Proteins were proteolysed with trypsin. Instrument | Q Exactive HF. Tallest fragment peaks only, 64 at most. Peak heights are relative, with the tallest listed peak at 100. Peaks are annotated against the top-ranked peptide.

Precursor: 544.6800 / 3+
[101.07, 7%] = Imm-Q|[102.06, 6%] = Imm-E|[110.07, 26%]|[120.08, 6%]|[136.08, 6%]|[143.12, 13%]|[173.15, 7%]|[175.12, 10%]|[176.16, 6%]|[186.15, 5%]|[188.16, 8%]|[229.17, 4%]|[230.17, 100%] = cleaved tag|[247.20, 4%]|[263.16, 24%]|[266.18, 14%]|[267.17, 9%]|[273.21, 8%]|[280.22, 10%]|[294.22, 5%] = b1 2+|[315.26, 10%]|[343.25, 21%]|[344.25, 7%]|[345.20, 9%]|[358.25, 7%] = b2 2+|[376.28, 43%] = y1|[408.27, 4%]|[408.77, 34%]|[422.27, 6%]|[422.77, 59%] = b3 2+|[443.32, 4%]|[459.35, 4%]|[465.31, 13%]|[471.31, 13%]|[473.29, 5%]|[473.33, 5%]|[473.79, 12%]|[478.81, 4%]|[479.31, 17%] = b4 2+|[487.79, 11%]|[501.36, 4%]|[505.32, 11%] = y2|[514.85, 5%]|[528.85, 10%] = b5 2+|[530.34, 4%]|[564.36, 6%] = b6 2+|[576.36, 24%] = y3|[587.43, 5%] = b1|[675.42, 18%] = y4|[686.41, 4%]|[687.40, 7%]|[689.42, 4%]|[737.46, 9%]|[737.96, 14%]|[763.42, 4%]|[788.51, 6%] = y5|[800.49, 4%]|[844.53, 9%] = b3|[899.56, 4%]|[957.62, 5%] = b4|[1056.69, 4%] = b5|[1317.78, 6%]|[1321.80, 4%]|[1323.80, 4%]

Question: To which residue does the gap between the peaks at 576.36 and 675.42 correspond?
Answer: Observed 99.06, residue mass 99.07, matched to valine (V).

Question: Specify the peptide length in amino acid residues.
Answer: Length: 8 residues.

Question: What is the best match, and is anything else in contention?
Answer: [TMT6plex]-K[TMT6plex]QEIVAEK[TMT6plex]
Confidence in the match: high

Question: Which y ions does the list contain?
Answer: y1, y2, y3, y4 and y5.